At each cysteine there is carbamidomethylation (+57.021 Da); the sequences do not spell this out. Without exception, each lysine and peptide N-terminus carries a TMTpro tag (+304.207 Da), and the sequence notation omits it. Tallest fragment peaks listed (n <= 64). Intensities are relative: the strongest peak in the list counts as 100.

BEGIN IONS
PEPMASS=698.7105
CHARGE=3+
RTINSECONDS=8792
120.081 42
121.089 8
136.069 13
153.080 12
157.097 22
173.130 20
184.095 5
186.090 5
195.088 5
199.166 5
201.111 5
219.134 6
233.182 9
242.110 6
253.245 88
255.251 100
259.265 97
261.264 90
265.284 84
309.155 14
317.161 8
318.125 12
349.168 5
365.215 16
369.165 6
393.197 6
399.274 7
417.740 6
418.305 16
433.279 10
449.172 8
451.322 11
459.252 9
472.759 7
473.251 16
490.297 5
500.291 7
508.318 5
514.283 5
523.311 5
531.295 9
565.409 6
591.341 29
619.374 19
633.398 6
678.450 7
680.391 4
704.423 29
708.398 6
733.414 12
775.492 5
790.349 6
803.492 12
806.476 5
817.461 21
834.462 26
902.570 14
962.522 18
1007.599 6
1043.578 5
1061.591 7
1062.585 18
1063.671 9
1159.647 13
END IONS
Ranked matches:
1. LNSNTQVVLLSATMPSD | very likely
Modified residues: only the fixed ones; Calculated monoisotopic mass: 2093.0999 Da; Backbone bonds with an ion: 8 of 16; Peptide ends: one end was not made by the enzyme; Order not shown by the fragments: N2-S3, V8-T13, P15-D17
What each peak is:
| m/z | ion |
|---|---|
| 834.462 | b5 |
| 619.374 | b3 |
| 962.522 | b6 |
| 418.305 | b1 |
| 733.414 | b4 |
| 318.125 | y3 |
| 449.172 | y4 |
| 1061.591 | b7 |
| 1043.578 | b7-H2O |

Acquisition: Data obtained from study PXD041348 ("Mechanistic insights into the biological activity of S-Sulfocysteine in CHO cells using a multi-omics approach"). Taxonomy: Cricetulus griseus. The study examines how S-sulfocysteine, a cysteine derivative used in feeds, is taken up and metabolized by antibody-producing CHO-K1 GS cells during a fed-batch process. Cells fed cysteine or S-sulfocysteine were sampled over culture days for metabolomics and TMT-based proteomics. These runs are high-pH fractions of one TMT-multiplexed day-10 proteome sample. Conditions of this sample: run type: fraction series; strain: CHO-K1 GS; material: cells; extract: tryptic peptides, high pH reversed-phase fraction; fraction: fraction 3. The peptides result from digestion with trypsin. Mass spectrometer: timsTOF Pro.